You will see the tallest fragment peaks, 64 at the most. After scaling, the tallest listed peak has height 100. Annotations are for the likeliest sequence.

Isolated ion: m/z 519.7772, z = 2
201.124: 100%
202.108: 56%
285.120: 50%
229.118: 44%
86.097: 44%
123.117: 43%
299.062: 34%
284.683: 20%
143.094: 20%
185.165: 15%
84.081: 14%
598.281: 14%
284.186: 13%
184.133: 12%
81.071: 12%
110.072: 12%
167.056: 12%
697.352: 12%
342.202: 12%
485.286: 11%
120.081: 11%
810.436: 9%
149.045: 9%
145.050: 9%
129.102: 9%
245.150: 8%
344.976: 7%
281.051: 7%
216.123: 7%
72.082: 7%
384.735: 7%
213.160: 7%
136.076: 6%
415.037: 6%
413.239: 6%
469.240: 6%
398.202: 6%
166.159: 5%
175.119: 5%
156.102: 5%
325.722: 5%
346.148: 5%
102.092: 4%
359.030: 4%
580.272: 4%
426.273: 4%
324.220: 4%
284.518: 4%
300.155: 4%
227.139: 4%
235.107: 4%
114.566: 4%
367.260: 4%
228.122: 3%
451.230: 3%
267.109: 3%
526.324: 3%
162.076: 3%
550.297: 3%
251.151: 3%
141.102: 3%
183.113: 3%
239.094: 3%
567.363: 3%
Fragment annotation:
y(2): 285.12
y(3): 398.20
y(4): 469.24
y(5): 598.28
y(6): 697.35
y(7): 810.44
b(2): 229.12
b(3): 342.20
y(2)-H2O: 267.11
y(4)-H2O: 451.23
y(5)-H2O: 580.27
a(2): 201.12
internal-LV-CO: 185.17
internal-LV: 213.16
internal-IH: 251.15
internal-VEA: 300.16
internal-LVEA: 413.24
immonium V: 72.08
immonium L/I: 86.10
immonium H: 110.07
Match: DILVEAIHE
Conf.: 0.99
Close rivals: none
Modifications: none | Formula: C46H75N11O16 | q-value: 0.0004 | Protein: Oxoglutarate dehydrogenase E1 subunit, C-terminal (OGDC, D7FKZ1) | Position in protein: 106-114

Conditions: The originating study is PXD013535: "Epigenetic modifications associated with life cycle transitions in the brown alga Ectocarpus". The sample was obtained from Ectocarpus siliculosus. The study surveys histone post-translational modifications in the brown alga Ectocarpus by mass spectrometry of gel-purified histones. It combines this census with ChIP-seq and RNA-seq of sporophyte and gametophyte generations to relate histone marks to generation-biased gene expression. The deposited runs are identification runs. Experimental condition: strain: Ec32; material: histones from isolated nuclei; extract: acid-extracted histones, SDS-PAGE gel band, protease digest. Protease: trypsin. The mass spectrometer used was Q Exactive HF-X, with HCD as the fragmentation method.